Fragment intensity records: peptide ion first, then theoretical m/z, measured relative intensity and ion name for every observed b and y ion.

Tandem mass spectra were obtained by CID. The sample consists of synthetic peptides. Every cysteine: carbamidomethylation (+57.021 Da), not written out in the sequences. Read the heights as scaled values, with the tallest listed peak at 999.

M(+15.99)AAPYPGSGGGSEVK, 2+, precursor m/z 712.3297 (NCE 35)
219.080[94] b2
246.181[11] y2
290.117[143] b3
317.164[4] y7++
375.224[4] y3
387.170[11] b4
389.190[1] y9++
437.717[12] y10++
462.256[7] y4
519.249[13] y11++
519.277[13] y5
550.233[165] b5
567.775[61] y12++
576.299[34] y6
603.293[163] y13++
633.320[35] y7
638.812[19] y14++
647.286[23] b6
704.307[21] b7
720.352[6] y8
777.374[11] y9
791.339[12] b8
848.361[14] b9
874.427[369] y10
905.382[9] b10
962.404[4] b11
1037.490[11] y11
1049.436[11] b12
1134.543[999] y12
1178.478[18] b13
1205.580[51] y13
1276.617[9] y14
1277.547[33] b14

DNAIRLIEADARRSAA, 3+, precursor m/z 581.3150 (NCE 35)
230.077[56] b2
248.124[26] y3
280.667[158] y5++
301.114[30] b3
316.185[999] y6++
342.195[14] b6++
373.699[80] y7++
398.737[6] b7++
404.225[4] y4
409.217[567] y8++
414.198[8] b4
473.739[36] y9++
498.777[42] b9++
530.281[83] y10++
556.291[64] b10++
560.326[64] y5
591.809[8] b11++
631.363[31] y6
683.383[73] b6
721.415[68] y13++
746.390[107] y7
756.934[39] y14++
791.426[42] b14++
796.468[74] b7
817.427[15] y8
826.945[32] b15++
925.510[229] b8
946.470[1] y9
996.547[78] b9
1059.554[2] y10
1111.574[308] b10
1182.611[2] b11

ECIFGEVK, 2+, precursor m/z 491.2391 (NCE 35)
147.113[25] y1
246.181[179] y2
290.081[45] b2
290.160[45] y5++
346.703[25] y6++
375.224[82] y3
403.165[20] b3
426.718[11] y7++
432.245[999] y4
550.233[7] b4
579.314[864] y5
607.254[1] b5
692.398[270] y6
736.297[30] b6
835.365[8] b7
852.428[3] y7

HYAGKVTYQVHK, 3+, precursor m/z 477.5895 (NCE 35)
147.113[57] y1
192.124[1] y3++
256.153[18] y4++
279.145[32] b5++
284.172[55] y2
301.130[503] b2
328.679[265] b6++
372.167[61] b3
379.203[158] b7++
383.240[43] y3
388.208[158] y6++
429.188[232] b4
437.743[325] y7++
460.735[57] b8++
511.299[81] y4
524.764[23] b9++
530.301[70] y9++
557.283[599] b5
565.819[521] y10++
574.298[143] b10++
642.828[999] b11++
647.351[804] y11++
656.352[161] b6
674.362[198] y5
757.399[109] b7
775.410[279] y6
874.478[63] y7
920.462[8] b8
1002.573[31] y8
1048.521[6] b9
1059.595[1] y9
1130.632[3] y10
1147.589[60] b10